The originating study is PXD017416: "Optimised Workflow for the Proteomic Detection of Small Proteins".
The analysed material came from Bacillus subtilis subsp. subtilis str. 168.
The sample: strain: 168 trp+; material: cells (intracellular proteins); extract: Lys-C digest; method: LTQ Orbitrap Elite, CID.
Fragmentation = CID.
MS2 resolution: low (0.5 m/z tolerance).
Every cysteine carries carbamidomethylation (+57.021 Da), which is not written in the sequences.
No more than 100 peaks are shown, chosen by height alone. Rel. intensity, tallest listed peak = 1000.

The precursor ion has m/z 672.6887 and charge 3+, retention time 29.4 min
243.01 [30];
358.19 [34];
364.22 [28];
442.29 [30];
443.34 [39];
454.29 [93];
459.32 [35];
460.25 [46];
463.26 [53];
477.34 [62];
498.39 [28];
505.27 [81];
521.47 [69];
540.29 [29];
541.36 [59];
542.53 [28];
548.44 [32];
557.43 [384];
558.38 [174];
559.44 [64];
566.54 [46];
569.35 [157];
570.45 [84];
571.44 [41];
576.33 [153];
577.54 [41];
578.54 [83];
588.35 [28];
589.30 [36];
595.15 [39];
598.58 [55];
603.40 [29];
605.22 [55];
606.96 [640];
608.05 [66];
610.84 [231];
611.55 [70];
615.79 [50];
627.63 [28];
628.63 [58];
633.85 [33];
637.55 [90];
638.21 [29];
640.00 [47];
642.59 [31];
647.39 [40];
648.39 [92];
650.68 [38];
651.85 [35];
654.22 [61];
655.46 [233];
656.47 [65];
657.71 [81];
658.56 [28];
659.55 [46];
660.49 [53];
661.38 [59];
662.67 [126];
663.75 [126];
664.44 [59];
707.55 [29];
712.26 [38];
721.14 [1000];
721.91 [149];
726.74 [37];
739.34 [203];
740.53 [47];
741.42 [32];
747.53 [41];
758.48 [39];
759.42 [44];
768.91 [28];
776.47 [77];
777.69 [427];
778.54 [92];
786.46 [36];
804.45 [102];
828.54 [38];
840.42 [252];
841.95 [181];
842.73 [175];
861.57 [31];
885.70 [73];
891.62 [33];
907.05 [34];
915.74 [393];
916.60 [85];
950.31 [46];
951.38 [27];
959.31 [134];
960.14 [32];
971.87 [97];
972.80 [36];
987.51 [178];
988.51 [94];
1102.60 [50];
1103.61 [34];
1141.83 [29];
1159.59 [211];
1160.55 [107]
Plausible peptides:
1) VSFEIVEGNRGPQAANVTK [confident]
Mods: none
Formula: C87H142N26O29
Error: +0.3 ppm
Matched intensity: 42%
Bond coverage: 9 of 18
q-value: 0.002
Species: Bacillus subtilis
Cleavage: one end was not made by the enzyme
Annotation: 463.26 is b4, 557.43 is b10-H2O^2, 569.35 is y11-H2O^2, 576.33 is b5, 578.54 is y11^2, 603.40 is y6, 606.96 is y12^2, 610.84 is y17^3, 721.14 is y14^2, 777.69 is y15^2, 804.45 is b7, 828.54 is y8, 841.95 is y16^2, 861.57 is b8, 915.74 is y17^2, 959.31 is y18^2